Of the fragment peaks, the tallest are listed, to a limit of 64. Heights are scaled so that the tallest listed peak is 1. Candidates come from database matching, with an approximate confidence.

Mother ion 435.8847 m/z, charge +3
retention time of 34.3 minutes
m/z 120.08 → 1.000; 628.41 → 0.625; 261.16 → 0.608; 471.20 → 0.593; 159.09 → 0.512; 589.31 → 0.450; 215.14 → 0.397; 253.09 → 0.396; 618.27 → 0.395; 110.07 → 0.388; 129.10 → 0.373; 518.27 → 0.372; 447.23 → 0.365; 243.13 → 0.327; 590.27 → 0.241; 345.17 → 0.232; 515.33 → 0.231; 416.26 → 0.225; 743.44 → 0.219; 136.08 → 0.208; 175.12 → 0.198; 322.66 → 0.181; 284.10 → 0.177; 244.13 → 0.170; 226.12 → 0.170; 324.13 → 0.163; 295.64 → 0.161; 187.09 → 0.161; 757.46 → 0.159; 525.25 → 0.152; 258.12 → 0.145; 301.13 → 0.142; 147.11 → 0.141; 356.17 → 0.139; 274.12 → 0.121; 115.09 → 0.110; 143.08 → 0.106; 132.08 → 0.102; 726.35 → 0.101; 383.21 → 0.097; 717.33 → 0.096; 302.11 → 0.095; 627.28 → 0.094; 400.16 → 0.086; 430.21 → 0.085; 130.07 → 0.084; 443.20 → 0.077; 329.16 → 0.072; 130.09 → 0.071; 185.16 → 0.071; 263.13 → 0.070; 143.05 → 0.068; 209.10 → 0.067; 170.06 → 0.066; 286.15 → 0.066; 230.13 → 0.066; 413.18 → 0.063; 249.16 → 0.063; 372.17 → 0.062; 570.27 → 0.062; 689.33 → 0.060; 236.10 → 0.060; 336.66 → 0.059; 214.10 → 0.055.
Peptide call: FAHDFVAAWNK - 99%
Formula: C63H84N16O15; Calculated mass: 1304.6302 Da; Share of listed intensity explained: 59%; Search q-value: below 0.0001; Order not fixed by the main ion series: F1-H3
Annotation:
110.07 Imm-H
115.09 int AA-CO
120.08 Imm-F
129.10 y1-H2O
130.09 y1-NH3
143.08 int AA
147.11 y1
159.09 Imm-W
209.10 int AH
230.13 int AW-CO
236.10 b4++
244.13 y2-NH3
253.09 int HD
258.12 int AW
261.16 y2
301.13 int WN
324.13 int AHD
329.16 int AAW
356.17 b3
372.17 int AWN
400.16 int HDF
430.21 b8++
443.20 a4
447.23 y3
471.20 b4
518.27 y4
589.31 y5
590.27 a5
618.27 b5
717.33 b6

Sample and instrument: Protein digestion was performed with trypsin. Instrument = Q Exactive; fragmentation = HCD.